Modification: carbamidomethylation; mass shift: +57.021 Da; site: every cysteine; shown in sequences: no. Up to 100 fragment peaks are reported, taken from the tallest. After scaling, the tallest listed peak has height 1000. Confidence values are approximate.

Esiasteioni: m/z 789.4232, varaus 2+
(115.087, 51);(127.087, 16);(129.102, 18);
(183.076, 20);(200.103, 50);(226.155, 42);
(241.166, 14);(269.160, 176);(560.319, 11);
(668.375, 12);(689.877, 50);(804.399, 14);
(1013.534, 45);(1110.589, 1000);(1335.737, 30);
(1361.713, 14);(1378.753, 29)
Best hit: AQPK[+43.0058]PPINENISAR
Probability correct: 0.40
Neutral mass: 1576.832 Da
Peak annotations: y5 560.319, y9 1013.534, y10 1110.589, y12 1378.753, y12 2+ 689.877, b2 200.103, y12-NH3 1361.713, b2-NH3 183.076, a3 269.160

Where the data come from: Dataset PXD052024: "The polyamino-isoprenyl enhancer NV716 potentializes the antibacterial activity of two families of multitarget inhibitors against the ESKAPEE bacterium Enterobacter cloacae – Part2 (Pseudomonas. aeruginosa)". Source species: Pseudomonas aeruginosa BWHPSA046. Experimental condition: strain: PAO1; material: total cell lysate; extract: streptavidin enrichment of desthiobiotin-clicked proteins. Digest: trypsin. What were the spectra measured on? Q Exactive Plus. Multiply charged fragments may be listed at their singly charged m/z, since the data were charge-deconvoluted.